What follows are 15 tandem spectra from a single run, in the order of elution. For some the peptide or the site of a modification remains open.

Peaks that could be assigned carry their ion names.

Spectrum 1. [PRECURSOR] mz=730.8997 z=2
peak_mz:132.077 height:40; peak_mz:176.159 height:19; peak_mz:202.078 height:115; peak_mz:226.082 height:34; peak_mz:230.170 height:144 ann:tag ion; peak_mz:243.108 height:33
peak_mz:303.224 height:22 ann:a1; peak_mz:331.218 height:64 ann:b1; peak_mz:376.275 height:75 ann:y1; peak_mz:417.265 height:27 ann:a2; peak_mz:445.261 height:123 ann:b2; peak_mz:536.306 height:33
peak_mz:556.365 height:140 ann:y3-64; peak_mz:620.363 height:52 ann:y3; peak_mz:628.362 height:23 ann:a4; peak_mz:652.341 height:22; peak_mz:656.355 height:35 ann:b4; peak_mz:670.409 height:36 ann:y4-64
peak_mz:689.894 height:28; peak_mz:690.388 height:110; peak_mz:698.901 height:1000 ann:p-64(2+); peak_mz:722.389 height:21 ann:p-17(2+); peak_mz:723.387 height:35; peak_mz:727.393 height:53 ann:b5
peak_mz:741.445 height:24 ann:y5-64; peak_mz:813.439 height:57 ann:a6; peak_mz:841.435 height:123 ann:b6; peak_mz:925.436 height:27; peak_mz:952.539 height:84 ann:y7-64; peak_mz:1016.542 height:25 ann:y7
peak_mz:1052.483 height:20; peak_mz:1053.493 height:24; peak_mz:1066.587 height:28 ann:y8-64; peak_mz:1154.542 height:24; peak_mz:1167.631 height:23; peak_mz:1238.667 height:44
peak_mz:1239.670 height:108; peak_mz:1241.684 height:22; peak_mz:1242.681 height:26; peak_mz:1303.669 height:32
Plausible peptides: {"[TMT6plex]-TNPNANPM[Oxidation]K[TMT6plex]": "99%"}

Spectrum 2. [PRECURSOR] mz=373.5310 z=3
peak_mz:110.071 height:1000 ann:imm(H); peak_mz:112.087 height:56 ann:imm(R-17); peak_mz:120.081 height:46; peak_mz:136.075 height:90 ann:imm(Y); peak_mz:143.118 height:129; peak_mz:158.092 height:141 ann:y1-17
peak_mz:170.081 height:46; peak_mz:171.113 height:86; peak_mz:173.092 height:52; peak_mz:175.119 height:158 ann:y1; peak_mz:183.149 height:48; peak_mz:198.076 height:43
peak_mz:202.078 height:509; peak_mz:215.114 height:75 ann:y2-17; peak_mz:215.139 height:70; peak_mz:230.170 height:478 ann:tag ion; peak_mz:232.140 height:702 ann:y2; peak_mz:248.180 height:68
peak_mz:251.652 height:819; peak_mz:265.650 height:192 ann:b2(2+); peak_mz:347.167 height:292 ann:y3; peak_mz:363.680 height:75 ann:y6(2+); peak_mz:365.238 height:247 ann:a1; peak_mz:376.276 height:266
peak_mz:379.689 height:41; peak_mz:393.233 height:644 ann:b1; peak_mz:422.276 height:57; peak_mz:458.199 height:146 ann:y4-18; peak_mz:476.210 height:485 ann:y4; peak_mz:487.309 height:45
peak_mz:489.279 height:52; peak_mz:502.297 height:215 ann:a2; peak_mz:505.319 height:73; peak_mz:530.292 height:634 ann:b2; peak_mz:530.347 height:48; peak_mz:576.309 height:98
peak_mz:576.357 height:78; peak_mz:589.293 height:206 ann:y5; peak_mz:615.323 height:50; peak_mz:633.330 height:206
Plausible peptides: {"[TMT6plex]-YHLEDGR": "99%"}

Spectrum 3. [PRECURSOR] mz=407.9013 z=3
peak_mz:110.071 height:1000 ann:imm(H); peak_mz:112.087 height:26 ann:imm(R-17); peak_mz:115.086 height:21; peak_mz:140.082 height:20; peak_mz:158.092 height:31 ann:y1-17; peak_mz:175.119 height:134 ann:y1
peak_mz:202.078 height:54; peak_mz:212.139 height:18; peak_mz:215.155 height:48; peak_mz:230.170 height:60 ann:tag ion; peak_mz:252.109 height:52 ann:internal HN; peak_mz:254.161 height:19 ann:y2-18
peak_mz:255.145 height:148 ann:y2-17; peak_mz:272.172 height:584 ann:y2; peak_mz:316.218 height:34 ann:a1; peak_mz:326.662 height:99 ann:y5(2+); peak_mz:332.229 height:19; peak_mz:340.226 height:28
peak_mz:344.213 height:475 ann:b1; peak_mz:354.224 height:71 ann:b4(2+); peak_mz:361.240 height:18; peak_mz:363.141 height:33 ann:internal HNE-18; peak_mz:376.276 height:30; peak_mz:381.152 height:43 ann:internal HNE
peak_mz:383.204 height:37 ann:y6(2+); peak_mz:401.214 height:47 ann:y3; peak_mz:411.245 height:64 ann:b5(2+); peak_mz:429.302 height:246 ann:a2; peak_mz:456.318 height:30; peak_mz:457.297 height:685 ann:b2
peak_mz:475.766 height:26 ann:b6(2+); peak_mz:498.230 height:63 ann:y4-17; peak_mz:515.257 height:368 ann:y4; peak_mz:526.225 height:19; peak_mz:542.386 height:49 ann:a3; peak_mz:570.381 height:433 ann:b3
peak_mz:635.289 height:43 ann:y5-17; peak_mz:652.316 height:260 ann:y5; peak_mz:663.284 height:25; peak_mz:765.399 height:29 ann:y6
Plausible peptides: {"[TMT6plex]-NILHNEPR": "99%"}

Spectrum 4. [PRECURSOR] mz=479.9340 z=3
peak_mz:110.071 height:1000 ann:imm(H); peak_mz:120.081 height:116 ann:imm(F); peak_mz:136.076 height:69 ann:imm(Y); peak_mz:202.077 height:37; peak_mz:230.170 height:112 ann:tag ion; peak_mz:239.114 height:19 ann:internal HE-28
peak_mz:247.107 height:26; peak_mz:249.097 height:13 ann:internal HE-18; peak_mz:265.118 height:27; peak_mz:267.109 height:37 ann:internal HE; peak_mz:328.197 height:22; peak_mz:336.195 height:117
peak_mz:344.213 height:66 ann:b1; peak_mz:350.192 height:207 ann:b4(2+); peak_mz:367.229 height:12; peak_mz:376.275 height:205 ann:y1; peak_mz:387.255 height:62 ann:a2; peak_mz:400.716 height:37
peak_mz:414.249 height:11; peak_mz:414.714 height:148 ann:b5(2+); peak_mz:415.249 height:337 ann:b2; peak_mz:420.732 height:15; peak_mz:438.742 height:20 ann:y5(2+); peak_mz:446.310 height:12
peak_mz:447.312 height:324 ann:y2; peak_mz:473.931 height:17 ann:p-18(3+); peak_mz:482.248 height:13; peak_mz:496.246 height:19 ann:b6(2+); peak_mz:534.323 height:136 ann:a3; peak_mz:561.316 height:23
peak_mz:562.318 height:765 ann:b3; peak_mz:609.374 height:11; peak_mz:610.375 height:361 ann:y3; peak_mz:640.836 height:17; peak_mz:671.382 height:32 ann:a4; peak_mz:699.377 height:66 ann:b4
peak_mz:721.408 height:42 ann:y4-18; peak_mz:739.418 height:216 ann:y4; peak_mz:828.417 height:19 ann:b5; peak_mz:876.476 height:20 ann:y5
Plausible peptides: {"[TMT6plex]-NAFHEYAK[TMT6plex]": "99%"}

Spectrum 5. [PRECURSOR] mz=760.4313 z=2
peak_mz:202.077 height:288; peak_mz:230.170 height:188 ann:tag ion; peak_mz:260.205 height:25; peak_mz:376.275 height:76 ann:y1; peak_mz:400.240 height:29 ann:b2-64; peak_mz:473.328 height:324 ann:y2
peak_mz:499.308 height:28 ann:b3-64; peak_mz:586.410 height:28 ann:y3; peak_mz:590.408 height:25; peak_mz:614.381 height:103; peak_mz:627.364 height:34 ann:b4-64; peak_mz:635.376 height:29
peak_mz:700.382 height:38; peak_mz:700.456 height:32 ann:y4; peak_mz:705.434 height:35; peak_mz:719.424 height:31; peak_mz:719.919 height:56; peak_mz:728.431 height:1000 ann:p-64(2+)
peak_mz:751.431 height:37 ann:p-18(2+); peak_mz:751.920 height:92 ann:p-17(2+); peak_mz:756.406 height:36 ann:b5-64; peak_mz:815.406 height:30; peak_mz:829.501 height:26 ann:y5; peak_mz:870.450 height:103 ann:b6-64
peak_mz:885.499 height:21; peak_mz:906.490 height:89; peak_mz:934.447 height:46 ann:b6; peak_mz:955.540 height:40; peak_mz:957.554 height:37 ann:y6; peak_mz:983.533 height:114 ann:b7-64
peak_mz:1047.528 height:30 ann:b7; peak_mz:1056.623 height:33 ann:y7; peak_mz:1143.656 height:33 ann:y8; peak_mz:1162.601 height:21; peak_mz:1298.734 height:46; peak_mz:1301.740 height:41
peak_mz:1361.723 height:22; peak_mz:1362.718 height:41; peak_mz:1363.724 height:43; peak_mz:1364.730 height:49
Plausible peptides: {"[TMT6plex]-M[Oxidation]SVQENIPK[TMT6plex]": "99%"}

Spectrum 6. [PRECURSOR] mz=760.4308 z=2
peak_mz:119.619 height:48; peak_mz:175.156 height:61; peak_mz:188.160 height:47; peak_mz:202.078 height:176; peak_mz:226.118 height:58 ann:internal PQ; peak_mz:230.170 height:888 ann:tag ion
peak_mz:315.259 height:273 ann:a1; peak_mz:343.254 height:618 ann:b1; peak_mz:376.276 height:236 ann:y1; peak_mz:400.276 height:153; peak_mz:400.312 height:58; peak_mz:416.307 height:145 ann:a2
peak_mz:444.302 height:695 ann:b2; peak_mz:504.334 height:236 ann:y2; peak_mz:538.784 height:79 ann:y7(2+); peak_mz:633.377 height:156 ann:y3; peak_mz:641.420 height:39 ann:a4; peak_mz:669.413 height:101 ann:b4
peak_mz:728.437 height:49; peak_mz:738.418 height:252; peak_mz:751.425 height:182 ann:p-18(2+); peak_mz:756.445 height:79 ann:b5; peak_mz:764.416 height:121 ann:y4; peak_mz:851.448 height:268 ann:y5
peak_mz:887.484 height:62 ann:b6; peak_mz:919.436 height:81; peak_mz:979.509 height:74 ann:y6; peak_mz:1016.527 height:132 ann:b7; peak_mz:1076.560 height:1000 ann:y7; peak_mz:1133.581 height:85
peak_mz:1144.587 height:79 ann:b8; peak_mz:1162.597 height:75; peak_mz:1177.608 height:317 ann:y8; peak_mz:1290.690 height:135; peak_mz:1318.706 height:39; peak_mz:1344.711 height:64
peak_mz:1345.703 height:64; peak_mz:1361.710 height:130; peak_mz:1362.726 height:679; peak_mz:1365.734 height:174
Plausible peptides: {"[TMT6plex]-LTPQSMEQK[TMT6plex]": "99%"}

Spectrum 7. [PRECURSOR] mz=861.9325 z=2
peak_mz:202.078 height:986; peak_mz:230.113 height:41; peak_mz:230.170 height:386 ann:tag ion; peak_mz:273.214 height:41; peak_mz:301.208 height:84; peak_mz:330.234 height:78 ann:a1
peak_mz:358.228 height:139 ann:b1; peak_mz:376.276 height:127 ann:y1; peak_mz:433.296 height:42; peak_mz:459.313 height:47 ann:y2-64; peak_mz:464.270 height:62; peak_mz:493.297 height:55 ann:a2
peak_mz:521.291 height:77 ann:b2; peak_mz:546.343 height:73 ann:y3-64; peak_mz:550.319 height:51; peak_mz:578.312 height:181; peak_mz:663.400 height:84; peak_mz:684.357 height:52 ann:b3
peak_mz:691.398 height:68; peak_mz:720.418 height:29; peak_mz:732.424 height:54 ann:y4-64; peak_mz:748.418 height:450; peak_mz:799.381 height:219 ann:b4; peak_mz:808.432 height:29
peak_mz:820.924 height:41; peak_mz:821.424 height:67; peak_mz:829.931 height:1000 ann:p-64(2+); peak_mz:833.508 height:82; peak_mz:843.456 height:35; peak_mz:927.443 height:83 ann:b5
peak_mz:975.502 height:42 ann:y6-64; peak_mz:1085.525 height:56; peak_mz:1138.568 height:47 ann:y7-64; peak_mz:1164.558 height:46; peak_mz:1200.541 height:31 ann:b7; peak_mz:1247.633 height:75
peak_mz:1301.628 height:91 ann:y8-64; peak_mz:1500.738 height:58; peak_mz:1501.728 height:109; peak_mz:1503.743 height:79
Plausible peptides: {"[TMT6plex]-QYYDQWSM[Oxidation]K[TMT6plex]": "99%"}

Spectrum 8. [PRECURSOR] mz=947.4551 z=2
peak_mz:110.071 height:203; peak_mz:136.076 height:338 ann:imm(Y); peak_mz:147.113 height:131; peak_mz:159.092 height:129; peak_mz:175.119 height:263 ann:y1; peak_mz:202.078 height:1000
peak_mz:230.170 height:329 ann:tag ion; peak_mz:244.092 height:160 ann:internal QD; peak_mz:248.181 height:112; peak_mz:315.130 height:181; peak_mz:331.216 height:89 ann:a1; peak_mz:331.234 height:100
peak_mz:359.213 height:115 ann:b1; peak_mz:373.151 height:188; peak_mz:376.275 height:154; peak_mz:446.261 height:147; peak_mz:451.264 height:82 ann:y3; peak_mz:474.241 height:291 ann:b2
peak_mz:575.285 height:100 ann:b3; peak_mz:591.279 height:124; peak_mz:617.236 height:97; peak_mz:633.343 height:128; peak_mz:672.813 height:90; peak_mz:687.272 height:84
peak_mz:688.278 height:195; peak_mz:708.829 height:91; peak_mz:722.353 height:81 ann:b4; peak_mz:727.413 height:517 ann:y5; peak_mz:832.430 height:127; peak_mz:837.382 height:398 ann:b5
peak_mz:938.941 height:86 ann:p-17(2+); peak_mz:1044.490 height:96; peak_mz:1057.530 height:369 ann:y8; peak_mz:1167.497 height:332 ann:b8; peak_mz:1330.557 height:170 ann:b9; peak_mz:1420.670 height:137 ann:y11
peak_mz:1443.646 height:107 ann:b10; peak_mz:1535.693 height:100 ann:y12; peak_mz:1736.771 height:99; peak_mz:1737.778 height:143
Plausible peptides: {"[TMT6plex]-EDTFDSQDYIIYR": "99%"}

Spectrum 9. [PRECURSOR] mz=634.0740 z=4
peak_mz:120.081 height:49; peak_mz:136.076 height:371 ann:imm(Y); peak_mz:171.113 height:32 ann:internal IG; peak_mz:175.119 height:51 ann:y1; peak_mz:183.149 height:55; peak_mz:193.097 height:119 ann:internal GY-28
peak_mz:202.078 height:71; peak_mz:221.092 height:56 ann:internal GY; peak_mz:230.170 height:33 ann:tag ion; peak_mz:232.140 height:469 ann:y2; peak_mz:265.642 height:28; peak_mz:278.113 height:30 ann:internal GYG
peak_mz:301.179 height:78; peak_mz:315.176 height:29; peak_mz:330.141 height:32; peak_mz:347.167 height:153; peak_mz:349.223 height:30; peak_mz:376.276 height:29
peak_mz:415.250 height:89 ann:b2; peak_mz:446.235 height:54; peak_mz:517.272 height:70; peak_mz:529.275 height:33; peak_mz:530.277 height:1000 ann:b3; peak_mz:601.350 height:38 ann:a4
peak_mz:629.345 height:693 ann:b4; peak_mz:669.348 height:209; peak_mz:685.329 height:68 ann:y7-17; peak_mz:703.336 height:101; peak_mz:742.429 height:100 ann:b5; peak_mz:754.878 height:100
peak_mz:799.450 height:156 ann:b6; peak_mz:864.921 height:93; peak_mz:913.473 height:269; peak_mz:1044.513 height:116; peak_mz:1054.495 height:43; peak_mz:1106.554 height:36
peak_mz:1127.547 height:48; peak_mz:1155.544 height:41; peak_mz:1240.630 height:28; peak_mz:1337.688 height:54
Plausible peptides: {"[TMT6plex]-GQDVIGYGNPIMM[Oxidation]PIGEAVNGR": "50%", "[TMT6plex]-GQDVIGYGNPIM[Oxidation]MPIGEAVNGR": "40%"}
The peaks do not settle the modification site.

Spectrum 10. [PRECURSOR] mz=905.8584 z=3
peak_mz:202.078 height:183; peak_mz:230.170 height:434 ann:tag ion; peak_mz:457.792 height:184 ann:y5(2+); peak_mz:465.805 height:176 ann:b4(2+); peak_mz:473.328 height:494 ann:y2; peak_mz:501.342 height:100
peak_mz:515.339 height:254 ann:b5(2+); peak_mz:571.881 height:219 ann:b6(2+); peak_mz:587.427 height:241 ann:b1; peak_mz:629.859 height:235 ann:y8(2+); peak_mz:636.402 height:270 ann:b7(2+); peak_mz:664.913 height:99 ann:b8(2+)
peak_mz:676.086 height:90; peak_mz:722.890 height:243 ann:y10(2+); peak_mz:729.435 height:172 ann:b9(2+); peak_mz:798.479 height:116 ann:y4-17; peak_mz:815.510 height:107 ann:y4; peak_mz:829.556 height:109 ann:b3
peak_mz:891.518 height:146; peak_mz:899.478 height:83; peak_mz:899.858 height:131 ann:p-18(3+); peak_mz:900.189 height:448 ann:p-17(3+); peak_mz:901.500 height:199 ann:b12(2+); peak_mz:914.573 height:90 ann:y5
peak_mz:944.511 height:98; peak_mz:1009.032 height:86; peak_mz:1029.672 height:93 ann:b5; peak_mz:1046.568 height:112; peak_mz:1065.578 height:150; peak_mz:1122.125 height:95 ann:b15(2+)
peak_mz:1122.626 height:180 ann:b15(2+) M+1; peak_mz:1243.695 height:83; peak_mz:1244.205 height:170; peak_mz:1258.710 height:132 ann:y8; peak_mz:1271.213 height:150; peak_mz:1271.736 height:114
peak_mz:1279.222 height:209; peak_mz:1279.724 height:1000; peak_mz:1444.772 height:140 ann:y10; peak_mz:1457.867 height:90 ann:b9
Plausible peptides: {"[TMT6plex]-K[TMT6plex]IETVLEGESQEVWRPK[TMT6plex]": "99%"}

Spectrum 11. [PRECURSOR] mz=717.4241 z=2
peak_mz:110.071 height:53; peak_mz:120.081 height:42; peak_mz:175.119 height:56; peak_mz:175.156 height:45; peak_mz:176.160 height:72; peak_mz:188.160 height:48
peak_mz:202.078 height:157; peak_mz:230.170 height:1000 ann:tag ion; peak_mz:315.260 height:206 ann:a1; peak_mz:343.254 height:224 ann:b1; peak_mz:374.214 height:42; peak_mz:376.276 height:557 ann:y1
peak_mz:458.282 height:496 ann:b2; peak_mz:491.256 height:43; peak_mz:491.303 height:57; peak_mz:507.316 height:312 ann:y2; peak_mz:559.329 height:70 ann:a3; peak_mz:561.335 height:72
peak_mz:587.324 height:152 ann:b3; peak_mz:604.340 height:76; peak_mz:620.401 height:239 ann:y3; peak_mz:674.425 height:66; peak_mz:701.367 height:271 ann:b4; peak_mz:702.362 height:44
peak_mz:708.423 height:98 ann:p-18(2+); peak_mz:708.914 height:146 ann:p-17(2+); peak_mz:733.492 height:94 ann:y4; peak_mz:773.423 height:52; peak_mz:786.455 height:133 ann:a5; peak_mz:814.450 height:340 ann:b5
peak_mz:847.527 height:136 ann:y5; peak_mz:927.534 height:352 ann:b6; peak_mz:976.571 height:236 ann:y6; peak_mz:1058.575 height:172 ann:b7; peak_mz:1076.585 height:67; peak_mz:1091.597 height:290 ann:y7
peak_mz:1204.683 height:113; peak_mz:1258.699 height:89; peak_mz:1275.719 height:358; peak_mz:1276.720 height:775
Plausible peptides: {"[TMT6plex]-IDENLLMK[TMT6plex]": "99%"}

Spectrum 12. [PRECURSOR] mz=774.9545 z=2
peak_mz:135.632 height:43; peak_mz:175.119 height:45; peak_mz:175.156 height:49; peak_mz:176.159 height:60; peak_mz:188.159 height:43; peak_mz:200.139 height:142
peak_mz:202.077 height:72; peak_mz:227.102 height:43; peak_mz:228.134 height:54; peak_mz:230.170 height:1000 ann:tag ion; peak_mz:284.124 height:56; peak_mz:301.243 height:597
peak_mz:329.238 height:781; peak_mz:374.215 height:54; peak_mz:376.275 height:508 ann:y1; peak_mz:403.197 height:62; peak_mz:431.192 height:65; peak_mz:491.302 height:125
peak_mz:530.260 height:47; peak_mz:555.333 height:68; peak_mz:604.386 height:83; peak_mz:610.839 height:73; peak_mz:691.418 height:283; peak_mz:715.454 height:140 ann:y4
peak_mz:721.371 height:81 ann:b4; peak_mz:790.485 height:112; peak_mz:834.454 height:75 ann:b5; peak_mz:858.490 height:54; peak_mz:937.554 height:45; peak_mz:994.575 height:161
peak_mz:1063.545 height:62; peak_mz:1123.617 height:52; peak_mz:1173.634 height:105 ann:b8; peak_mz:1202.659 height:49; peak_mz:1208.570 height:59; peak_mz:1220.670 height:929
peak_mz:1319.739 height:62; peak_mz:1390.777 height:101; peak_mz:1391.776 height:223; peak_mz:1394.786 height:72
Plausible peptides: {"[TMT6plex]-DFTQLPLEK[TMT6plex]": "90%"}

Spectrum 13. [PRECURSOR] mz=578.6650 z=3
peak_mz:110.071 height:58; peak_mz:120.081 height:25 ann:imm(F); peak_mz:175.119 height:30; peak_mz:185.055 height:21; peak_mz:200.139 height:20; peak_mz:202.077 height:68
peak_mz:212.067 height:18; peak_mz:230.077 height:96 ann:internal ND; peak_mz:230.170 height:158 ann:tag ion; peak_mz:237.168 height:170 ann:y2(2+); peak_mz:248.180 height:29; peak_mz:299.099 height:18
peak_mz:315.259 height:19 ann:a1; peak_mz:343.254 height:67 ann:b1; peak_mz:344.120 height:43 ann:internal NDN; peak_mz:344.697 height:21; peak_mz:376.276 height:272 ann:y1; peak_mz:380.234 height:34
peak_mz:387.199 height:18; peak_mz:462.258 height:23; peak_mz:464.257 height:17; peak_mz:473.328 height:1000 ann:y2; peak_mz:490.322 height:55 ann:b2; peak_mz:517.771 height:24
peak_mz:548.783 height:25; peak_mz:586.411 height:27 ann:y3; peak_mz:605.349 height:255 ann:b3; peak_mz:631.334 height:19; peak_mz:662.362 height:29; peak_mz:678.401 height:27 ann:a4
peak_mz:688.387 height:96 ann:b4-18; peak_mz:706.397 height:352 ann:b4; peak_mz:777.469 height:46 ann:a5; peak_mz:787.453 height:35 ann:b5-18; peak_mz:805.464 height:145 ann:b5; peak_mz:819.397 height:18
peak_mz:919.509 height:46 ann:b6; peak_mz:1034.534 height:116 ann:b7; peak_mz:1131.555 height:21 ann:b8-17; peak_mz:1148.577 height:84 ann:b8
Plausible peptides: {"[TMT6plex]-LFDTVNDNLPK[TMT6plex]": "99%"}

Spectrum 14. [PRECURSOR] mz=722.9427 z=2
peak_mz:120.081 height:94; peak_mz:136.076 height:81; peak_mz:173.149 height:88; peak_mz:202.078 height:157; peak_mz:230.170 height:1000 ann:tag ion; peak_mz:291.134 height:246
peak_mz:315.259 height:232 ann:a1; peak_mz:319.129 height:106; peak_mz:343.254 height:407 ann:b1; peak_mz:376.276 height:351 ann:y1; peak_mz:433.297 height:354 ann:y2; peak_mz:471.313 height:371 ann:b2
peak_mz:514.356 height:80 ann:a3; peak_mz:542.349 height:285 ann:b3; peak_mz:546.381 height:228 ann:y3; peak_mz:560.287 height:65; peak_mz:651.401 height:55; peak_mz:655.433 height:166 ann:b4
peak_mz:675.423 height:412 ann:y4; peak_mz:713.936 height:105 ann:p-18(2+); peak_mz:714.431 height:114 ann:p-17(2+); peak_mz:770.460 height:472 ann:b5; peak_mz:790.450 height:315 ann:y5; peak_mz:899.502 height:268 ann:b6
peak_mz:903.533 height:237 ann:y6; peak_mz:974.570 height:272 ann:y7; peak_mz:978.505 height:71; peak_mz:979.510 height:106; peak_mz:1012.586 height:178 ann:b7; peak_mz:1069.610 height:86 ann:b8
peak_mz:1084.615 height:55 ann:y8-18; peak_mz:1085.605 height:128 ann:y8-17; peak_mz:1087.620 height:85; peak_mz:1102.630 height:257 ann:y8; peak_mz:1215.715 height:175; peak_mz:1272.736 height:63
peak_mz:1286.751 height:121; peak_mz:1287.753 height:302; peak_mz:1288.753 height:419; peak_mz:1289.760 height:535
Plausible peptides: {"[TMT6plex]-LQALDELGK[TMT6plex]": "99%"}

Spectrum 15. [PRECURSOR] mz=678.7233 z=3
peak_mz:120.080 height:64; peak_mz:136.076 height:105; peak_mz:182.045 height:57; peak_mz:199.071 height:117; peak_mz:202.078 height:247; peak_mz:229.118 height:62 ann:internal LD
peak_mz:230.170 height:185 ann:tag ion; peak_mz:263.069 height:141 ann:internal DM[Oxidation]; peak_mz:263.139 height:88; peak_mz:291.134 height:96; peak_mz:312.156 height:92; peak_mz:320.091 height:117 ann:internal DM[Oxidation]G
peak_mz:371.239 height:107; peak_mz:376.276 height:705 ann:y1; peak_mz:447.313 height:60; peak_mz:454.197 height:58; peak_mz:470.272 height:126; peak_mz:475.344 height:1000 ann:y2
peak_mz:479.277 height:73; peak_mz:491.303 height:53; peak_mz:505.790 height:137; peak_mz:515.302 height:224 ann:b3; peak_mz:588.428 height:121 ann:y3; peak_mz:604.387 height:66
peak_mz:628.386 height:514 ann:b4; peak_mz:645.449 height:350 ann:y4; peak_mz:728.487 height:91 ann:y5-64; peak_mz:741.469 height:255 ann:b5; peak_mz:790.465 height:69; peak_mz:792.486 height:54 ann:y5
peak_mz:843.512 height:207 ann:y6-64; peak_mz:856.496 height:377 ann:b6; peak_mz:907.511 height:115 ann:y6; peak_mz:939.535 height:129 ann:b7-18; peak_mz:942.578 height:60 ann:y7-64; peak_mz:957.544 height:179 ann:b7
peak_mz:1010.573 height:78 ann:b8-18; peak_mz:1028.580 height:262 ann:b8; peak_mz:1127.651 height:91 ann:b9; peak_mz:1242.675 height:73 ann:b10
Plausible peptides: {"[TMT6plex]-VGEILDTAVDM[Oxidation]GIVK[TMT6plex]": "99%"}

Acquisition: The sample was sourced from Chryseobacterium sp. P567. Cells lysed in 8 M urea/1% SDS with sonication, BCA quantified, reduced, alkylated, digested; peptides TMT-labelled, pooled, fractionated by high-pH C18 UPLC; fractions analysed on Orbitrap Exploris 480. Protease for the digest: trypsin. How were the spectra acquired? On Orbitrap Exploris 480, using HCD.